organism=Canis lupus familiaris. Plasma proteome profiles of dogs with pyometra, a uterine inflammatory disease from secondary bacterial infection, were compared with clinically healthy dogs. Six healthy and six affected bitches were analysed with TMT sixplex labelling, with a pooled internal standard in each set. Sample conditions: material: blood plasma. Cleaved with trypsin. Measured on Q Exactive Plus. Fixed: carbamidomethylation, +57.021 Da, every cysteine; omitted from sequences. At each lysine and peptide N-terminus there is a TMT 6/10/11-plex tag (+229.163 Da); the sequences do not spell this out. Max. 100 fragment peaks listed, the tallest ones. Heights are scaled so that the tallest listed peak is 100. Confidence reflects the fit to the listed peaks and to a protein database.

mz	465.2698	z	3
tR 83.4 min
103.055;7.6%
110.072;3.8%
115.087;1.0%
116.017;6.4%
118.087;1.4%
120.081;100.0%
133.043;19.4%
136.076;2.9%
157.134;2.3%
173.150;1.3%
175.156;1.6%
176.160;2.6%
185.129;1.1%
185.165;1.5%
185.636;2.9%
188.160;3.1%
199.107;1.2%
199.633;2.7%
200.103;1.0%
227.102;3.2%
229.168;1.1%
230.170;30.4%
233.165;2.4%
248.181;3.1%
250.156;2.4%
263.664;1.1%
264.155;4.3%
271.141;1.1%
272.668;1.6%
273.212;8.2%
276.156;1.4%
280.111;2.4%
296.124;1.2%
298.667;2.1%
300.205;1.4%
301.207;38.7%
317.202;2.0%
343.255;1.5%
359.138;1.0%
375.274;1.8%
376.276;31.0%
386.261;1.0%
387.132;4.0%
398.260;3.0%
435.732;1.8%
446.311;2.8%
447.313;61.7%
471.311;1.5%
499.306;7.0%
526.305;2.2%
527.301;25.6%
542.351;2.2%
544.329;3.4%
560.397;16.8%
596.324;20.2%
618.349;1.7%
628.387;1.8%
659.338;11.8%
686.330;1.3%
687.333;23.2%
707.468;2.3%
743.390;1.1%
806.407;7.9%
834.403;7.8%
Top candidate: APECFLAK - high
Molecular formula: C58[13C]8H106N12[15N]2O16S
Monoisotopic mass: 1392.7841 Da
Error: +2.5 ppm
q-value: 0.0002
Precursor neutral mass: 1392.788 Da
Residues whose order the peaks leave open: none
Labelled peaks:
376.28 y1 +K
447.31 y2 +A
560.40 y3 +L
707.47 y4 +F
301.21 b1 +A
398.26 b2 +P
527.30 b3 +E
687.33 b4 +C
834.40 b5 +F
273.21 a1
499.31 a3
659.34 a4
806.41 a5
157.13 internal LA-CO
185.13 internal LA
199.11 internal PE-CO
227.10 internal PE
387.13 internal PEC
120.08 Imm-F
133.04 Imm-C(cam)
230.17 tag ion